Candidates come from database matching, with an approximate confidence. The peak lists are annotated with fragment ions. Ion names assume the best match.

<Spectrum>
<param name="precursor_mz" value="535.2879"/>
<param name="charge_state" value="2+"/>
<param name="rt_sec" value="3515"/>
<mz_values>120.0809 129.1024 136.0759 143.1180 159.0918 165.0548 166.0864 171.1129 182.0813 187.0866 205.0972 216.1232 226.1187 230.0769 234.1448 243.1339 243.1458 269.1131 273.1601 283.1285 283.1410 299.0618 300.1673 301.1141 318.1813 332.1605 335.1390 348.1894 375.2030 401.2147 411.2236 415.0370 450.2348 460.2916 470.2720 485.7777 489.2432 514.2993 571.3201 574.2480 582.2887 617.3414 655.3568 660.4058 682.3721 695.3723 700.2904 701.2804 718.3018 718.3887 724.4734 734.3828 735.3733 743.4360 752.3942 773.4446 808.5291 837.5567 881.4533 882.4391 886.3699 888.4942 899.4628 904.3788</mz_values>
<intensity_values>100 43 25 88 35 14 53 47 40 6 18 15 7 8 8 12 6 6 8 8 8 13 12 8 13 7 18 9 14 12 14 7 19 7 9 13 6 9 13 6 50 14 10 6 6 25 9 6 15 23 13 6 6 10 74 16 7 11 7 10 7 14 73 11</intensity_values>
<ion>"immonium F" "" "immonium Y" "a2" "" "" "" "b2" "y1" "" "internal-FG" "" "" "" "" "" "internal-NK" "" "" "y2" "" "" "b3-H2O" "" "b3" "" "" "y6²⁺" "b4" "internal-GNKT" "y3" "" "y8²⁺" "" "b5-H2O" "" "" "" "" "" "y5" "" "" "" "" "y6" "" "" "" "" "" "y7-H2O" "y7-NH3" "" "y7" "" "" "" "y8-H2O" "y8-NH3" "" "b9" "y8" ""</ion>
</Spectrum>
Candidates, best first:
- AVFGLGNKTY | 99%
Chemical formula: C50H76N12O14 | Mass error: +0.8 ppm | Explained intensity: 58% | Bonds covered: 7 of 9 | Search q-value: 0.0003 | Protein match: NADPH--cytochrome P450 reductase (POR, P16435) | Organism: Homo sapiens | Precursor neutral mass: 1068.561 Da | Order not shown by the fragments: A1-V2, G6-N7

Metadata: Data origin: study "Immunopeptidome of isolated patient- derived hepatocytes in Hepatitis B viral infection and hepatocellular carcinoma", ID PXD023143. The sample was obtained from Homo sapiens. Experimental condition: extract: HLA-I bound peptides (immunoprecipitation). The peptides went into the measurement without being digested by a protease. Setup: Orbitrap Fusion Lumos, HCD.